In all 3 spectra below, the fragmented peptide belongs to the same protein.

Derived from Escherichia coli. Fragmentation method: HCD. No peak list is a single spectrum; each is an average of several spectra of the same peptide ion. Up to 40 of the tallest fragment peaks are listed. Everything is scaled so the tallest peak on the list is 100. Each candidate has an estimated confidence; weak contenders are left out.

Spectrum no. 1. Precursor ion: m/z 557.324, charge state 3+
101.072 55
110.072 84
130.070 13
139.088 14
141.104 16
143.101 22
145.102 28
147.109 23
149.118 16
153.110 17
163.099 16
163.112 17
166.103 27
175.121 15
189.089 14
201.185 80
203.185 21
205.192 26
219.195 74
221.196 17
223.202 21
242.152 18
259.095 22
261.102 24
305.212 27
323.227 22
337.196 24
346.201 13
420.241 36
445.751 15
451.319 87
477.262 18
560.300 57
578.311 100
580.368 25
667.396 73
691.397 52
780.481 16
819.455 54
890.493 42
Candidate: [iTRAQ8plex]-DGTLQALSEK[iTRAQ8plex], probability 0.99
Peak labels: y1 at 451.319, y2 at 580.368, y3 at 667.396, y4 at 780.481, b1 at 420.241, b2 at 477.262, b3 at 578.311, b4 at 691.397, b5 at 819.455, b6 at 890.493, b3-H2O at 560.300, int(LQ) at 242.152, immonium Q at 101.072, intact tag at 305.212

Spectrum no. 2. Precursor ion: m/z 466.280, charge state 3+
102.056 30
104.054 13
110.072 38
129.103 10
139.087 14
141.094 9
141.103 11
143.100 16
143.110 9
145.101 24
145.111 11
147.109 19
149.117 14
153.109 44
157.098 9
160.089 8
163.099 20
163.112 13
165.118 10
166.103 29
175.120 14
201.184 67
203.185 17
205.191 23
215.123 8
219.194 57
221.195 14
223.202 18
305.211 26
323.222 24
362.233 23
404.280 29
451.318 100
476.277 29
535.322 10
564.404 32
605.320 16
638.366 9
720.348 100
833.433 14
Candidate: [iTRAQ8plex]-GNEDLLK[iTRAQ8plex], probability 0.99
Peak labels: y1 at 451.318, y2 at 564.404, b1 at 362.233, b2 at 476.277, b3 at 605.320, b4 at 720.348, b5 at 833.433, immonium E at 102.056, intact tag at 305.211

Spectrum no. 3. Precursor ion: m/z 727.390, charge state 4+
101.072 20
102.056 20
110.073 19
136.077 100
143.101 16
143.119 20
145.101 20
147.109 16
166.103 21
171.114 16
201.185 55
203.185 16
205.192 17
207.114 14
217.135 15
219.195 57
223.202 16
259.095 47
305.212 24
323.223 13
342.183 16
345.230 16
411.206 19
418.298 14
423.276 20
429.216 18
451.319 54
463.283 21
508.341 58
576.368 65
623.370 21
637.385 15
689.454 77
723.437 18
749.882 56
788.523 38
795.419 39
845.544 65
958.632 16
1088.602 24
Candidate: [iTRAQ8plex]-GTLLVGLEGTYPPFSFQGDDGK[iTRAQ8plex], probability 0.99
Peak labels: y1 at 451.319, y2 at 508.341, y3 at 623.370, y5 at 795.419, y11++ at 749.882, b2 at 463.283, b3 at 576.368, b4 at 689.454, b5 at 788.523, b6 at 845.544, b7 at 958.632, int(GL-CO) at 143.119, int(GL) at 171.114, int(PPF) at 342.183, int(PPFS) at 429.216, immonium Q at 101.072, immonium E at 102.056, immonium Y at 136.077, intact tag at 305.212

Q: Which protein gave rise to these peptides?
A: L-cystine-binding protein TcyJ (tcyJ, P0AEM9).

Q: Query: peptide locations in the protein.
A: GTLLVGLEGTYPPFSFQGDDGK (41-62), GNEDLLK (231-237), DGTLQALSEK (249-258).

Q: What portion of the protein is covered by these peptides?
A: covered=39; length=266 residues; coverage=15%